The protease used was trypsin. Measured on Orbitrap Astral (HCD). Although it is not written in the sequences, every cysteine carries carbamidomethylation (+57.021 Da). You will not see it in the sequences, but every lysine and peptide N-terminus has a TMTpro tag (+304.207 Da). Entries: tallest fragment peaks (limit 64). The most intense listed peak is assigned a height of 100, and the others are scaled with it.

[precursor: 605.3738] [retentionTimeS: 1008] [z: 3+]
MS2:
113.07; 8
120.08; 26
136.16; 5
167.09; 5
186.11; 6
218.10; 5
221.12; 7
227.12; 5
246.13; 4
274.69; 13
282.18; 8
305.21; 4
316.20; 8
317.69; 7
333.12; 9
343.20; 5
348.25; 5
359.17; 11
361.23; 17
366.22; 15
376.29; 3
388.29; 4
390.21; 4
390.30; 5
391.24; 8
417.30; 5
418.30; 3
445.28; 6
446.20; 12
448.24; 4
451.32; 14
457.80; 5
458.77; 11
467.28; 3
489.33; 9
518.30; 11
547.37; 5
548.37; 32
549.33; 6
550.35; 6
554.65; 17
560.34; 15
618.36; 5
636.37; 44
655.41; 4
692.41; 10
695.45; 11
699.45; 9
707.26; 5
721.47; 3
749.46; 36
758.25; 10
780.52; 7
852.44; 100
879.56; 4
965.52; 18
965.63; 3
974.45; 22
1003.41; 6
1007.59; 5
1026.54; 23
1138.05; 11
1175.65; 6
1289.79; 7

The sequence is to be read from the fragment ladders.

A precursor at m/z 605.3738 with charge 3+ means a neutral mass of 1813.100 Da.

In the y series, reading runs from the C-terminus and begins at water plus a proton (19.018):
y1 451.32: +432.30 = K(+304.21)
y2 548.37: +97.05 = P
y3 695.45: +147.08 = F
y5 879.56: +184.11 = tentatively A + L/I, order unknown
From the last y ion to the intact peptide (MH+): 934.55 = a gap (residues unknown)

b ladder, read from the N-terminal end, beginning with a proton (1.007):
b1 418.30: +417.29 = L/I with the terminal +304.21
b2 549.33: +131.03 = M
b3 636.37: +87.04 = S
b4 749.46: +113.09 = L/I

b 749.46 plus y 879.56 differs from the neutral mass plus two protons by 186.09 = tentatively W, or S + V, order unknown

Result: LMSL[186.09 Da][184.11 Da]FPK, incomplete where a mass is shown. Each L may be isoleucine.

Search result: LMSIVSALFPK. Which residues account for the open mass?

VS accounts for the 186.09 gap (calc. 186.100).
AL accounts for the 184.11 gap (calc. 184.121).
Total: 1813.103 Da calculated, 1813.100 Da from the precursor.

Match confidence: very high, 99%
Annotated peaks:
  451.32 y1
  548.37 y2
  274.69 y2 2+
  695.45 y3
  879.56 y5
  418.30 b1
  549.33 b2
  636.37 b3
  749.46 b4
  618.36 b3-H2O
  390.30 a1
  120.08 F immonium
  305.21 whole tag